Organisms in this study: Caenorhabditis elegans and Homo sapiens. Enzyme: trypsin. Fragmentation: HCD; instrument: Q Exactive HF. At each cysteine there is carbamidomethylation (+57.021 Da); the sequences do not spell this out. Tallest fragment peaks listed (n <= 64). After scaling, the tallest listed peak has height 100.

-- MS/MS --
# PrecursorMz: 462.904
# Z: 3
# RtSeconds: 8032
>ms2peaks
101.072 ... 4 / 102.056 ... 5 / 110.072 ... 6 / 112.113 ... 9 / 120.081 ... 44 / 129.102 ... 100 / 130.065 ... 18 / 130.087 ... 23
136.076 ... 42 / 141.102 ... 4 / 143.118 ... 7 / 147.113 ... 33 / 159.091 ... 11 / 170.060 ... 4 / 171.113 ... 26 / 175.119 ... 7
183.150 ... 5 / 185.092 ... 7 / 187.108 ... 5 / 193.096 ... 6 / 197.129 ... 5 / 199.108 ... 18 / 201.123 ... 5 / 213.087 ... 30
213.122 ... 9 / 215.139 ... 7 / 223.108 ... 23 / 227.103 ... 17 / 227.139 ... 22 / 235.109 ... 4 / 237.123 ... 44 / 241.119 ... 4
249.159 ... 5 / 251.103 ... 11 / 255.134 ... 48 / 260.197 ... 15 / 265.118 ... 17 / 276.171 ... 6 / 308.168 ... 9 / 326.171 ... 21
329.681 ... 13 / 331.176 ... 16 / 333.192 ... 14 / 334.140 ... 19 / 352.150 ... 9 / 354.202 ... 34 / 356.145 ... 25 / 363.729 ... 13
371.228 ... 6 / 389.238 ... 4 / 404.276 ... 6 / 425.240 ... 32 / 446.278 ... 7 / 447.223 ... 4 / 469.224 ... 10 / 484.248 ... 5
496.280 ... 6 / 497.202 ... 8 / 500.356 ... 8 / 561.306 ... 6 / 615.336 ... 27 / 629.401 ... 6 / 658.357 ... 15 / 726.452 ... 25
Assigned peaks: y1 +K 147.113; y2 +W 333.192; y3 +L 446.278; y4 +D 561.306; y5 +P 658.357; y5²⁺ 329.681; b2 +TY 265.118; b3 +S 352.150; y1-H2O 129.102; y1-NH3 130.087; b3-H2O 334.140; b4-H2O 497.202; a2 237.123; int PDL 326.171; immonium Y 136.076; immonium W 159.091
Proposed peptide: TYSYLTPDLWK
Assignment confidence: 99%
Modifications: none
Elemental formula: C67H95N13O19
Bonds covered: 7 of 10
Precursor neutral mass: 1385.690 Da